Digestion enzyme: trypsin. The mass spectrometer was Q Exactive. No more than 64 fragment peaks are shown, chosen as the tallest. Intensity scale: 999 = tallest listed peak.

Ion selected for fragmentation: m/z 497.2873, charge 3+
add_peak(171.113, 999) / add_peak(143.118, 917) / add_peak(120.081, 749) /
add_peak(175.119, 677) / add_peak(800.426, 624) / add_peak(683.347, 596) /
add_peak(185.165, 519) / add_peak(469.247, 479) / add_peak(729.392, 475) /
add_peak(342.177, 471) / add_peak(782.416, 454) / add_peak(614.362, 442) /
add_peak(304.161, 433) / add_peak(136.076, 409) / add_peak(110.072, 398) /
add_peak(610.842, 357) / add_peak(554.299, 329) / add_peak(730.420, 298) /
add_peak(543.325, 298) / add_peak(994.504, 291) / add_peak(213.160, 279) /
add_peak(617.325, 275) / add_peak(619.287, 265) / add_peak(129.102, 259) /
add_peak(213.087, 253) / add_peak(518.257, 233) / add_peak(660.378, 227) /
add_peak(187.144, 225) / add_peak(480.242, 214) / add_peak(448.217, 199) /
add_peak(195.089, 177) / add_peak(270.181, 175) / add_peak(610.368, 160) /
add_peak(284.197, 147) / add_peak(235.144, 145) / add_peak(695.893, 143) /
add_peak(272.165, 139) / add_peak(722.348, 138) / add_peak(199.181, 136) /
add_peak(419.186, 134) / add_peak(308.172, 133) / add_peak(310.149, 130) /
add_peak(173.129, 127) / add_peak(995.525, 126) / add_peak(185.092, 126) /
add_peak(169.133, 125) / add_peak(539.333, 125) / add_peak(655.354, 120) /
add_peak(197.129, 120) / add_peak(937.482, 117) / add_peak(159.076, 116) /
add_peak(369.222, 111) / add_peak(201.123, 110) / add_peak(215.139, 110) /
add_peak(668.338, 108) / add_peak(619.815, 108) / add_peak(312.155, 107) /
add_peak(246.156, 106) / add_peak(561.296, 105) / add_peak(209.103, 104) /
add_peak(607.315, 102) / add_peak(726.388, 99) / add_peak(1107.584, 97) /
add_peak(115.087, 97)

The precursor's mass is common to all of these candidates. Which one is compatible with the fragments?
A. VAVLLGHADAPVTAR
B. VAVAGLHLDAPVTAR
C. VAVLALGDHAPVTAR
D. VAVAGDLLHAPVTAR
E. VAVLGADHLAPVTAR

It's A: VAVLLGHADAPVTAR. Compare the matched b and y ions: 17 for A, 11 for B, 12 for C, 10 for D and 12 for E.

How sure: high
Annotation: 171.113 b2, 143.118 a2, 175.119 y1, 800.426 y8, 185.165 internal-VL-CO, 469.247 y9++, 729.392 y7, 782.416 y8-H2O, 614.362 y6, 110.072 imm(H), 610.842 y12++, 554.299 y11++, 543.325 y5, 994.504 y10, 213.160 internal-VL, 660.378 y13++, 195.089 internal-GH, 270.181 b3, 284.197 internal-AVL, 695.893 y14++, 272.165 y5++, 308.172 internal-LGH, 173.129 internal-VT-CO, 169.133 internal-PV-CO, 197.129 internal-PV, 937.482 y9, 201.123 internal-VT, 246.156 y2, 209.103 internal-HA, 1107.584 y11